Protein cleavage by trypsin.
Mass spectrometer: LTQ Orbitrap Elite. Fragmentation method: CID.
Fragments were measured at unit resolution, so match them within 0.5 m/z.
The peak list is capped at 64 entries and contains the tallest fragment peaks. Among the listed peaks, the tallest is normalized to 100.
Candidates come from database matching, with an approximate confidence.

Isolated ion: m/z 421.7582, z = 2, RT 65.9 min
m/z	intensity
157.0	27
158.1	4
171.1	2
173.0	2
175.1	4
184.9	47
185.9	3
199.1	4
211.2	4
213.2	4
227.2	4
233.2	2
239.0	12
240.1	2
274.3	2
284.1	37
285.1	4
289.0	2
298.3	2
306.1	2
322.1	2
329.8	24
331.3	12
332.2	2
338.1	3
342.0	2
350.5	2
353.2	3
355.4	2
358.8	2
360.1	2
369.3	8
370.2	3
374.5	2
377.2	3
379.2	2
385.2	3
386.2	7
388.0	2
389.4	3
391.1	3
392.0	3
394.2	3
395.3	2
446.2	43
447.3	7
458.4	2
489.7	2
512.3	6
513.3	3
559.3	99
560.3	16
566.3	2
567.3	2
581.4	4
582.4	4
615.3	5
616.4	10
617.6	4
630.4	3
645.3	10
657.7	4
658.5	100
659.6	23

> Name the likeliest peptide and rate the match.
ALVIDGVR
How sure: 0.99
Lower-ranked matches: none

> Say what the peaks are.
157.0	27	a2 or y1-H2O
158.1	4	?
171.1	2	?
173.0	2	?
175.1	4	y1
184.9	47	b2
185.9	3	?
199.1	4	?
211.2	4	?
213.2	4	?
227.2	4	?
233.2	2	?
239.0	12	?
240.1	2	?
274.3	2	?
284.1	37	b3
285.1	4	?
289.0	2	?
298.3	2	?
306.1	2	?
322.1	2	?
329.8	24	y6²⁺
331.3	12	y3
332.2	2	?
338.1	3	?
342.0	2	?
350.5	2	?
353.2	3	?
355.4	2	?
358.8	2	?
360.1	2	?
369.3	8	a4
370.2	3	?
374.5	2	?
377.2	3	?
379.2	2	?
385.2	3	?
386.2	7	?
388.0	2	?
389.4	3	?
391.1	3	?
392.0	3	?
394.2	3	?
395.3	2	?
446.2	43	y4
447.3	7	y4 M+1
458.4	2	?
489.7	2	?
512.3	6	b5
513.3	3	?
559.3	99	y5
560.3	16	y5 M+1
566.3	2	?
567.3	2	?
581.4	4	?
582.4	4	?
615.3	5	?
616.4	10	?
617.6	4	?
630.4	3	?
645.3	10	?
657.7	4	?
658.5	100	y6
659.6	23	y6 M+1